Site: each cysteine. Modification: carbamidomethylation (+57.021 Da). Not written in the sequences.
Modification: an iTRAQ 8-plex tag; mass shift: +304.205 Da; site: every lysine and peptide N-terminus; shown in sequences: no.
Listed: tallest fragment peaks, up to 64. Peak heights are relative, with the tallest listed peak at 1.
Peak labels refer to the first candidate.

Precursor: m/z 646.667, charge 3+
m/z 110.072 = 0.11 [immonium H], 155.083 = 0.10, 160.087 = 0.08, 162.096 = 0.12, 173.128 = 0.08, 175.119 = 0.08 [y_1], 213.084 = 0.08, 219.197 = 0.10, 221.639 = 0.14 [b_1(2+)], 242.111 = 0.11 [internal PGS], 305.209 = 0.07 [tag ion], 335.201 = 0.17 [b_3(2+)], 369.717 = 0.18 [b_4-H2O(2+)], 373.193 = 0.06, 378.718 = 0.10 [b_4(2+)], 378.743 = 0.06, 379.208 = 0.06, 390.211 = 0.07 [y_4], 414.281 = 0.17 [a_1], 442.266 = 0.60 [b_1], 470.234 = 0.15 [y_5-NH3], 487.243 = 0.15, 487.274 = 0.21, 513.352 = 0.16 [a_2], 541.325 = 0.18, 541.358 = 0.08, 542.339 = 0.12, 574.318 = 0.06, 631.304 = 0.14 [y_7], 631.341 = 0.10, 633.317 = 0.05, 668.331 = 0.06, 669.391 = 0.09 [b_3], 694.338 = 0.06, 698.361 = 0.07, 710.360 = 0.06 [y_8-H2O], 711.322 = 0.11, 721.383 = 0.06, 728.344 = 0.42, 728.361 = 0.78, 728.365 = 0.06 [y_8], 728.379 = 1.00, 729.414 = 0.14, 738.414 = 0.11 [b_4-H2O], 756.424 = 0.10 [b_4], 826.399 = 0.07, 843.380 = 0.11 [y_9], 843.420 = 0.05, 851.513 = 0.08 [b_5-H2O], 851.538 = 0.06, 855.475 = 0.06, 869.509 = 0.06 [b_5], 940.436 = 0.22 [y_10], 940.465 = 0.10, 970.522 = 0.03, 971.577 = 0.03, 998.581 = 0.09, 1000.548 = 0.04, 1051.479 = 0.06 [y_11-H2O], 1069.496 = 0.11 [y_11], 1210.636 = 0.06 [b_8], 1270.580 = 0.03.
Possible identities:
1) HVQSLEPDPGSPGSAR (0.99)
Theoretical neutral mass: 1936.9910 Da
Share of listed intensity explained: 41%
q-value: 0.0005
Source protein: ADP-ribosylhydrolase ARH3 (ADPRS, A0ABI7ZRU0)
Protein positions: 58-73
Species: Felis catus
Neutral mass: 1936.979 Da

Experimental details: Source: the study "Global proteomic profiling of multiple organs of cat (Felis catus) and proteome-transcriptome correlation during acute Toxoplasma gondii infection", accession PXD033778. The analysed material came from Felis catus. Proteins were cut into peptides with trypsin. The experiment used TripleTOF 5600 as its mass spectrometer.